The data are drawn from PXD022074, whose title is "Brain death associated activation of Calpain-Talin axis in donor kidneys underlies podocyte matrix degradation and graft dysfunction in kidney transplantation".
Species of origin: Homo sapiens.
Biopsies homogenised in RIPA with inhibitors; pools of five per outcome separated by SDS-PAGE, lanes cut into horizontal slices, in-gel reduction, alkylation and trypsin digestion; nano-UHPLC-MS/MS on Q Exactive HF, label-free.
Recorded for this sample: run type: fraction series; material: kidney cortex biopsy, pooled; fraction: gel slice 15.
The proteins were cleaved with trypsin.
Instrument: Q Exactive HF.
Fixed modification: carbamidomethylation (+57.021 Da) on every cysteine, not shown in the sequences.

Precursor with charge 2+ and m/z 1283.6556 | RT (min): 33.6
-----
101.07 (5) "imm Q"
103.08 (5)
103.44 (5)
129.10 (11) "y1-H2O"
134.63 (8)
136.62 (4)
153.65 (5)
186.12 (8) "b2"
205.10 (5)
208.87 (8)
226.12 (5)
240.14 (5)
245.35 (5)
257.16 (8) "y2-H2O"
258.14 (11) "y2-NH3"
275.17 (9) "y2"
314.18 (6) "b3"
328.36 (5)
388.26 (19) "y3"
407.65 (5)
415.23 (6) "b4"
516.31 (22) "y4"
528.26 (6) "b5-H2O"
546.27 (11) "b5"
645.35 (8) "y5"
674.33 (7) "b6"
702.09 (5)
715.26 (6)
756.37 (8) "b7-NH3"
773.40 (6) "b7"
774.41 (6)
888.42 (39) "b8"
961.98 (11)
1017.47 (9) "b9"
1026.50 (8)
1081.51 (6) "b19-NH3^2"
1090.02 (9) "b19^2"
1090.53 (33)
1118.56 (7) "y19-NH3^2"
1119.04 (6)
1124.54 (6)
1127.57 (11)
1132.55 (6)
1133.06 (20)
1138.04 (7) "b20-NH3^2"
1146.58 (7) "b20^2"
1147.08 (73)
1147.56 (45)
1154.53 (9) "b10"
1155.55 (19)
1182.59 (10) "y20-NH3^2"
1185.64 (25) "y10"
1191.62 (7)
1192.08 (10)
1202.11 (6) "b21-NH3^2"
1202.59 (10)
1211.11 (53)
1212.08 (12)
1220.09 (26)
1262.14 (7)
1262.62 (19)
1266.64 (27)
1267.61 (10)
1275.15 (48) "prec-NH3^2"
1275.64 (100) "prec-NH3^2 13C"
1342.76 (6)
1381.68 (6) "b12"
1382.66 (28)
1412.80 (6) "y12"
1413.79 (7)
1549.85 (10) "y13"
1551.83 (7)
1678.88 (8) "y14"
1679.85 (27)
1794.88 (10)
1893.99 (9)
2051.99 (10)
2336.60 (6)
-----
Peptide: GKQTMQVDEHARPQTTLEQLQK
Confidence: 0.99
Modified residues: none; Elemental formula: C107H180N34O37S; Precursor mass error: -0.1 ppm; Backbone bonds with an ion: 14 of 21; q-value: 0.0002; Protein: 3-ketoacyl-CoA thiolase, mitochondrial (ACAA2, P42765); Organism: Homo sapiens; Stretches of unproven order: G1-K2, A11-R12, P13-L17, Q21-K22